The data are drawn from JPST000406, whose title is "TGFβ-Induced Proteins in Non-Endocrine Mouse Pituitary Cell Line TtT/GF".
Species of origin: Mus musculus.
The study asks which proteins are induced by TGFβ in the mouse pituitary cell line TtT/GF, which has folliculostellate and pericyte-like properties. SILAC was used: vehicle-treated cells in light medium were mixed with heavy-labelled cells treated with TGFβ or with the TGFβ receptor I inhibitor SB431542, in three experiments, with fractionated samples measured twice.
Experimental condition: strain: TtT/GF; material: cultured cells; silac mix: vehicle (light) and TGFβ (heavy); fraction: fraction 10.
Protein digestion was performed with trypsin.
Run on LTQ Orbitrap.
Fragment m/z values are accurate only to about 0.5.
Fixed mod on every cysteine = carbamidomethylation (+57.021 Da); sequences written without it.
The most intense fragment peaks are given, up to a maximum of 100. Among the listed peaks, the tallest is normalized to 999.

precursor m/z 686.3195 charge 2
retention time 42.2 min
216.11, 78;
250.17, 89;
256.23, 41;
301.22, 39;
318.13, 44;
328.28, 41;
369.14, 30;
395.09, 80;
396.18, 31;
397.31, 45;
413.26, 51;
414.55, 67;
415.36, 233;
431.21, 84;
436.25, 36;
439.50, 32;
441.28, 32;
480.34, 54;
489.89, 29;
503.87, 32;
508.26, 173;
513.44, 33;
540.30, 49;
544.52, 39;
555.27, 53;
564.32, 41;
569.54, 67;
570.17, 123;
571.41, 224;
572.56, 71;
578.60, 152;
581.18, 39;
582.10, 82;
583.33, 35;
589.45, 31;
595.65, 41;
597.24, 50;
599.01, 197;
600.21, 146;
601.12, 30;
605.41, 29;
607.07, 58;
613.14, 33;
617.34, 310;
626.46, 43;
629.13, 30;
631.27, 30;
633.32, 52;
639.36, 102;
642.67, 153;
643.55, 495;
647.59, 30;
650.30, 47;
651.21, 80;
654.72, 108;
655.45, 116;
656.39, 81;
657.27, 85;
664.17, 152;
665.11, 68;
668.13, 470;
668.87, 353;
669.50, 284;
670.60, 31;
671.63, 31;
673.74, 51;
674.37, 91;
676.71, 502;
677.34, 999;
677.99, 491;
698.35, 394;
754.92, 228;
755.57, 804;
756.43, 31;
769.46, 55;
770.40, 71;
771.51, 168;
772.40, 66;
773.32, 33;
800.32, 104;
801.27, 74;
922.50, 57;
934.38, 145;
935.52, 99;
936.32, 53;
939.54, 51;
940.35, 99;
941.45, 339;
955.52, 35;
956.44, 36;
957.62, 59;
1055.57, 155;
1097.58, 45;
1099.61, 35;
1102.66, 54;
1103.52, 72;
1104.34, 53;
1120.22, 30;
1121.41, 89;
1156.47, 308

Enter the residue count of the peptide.
Residue count: 12.

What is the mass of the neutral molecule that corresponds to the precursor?
That works out to 1370.624 Da: (m/z − 1.00728) × 2.

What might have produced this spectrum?
SQTNWGPGESFR(+6.02) - 99%

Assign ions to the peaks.
b_2 = 216.11 | y_2 = 328.28 | y_3-18 = 397.31 | b_4-18 = 413.26 | y_3 = 415.36 | b_4 = 431.21 | y_4 = 544.52 | b_5 = 617.34 | b_6-17 = 657.27 | b_6 = 674.37 | parent-18(2+) = 677.34 | y_6 = 698.35 | y_7 = 755.57 | y_7 iso1 = 756.43 | b_7 = 771.51 | b_7 iso1 = 772.40 | b_9-18 = 939.54 | b_9-17 = 940.35 | y_8 = 941.45 | b_9 = 957.62 | y_9 = 1055.57 | y_10 = 1156.47

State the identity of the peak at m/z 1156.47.
The ion y_10 gives the peak at m/z 1156.47; it corresponds to the last 10 residues (TNWGPGESFR), charge 1+.

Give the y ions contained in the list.
y2, y3, y4, y6, y7, y8, y9 and y10.

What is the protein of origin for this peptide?
Lamin-B2 (Lmnb2, P21619), residues 526 to 537.

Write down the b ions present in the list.
b2, b4, b5, b6, b7 and b9.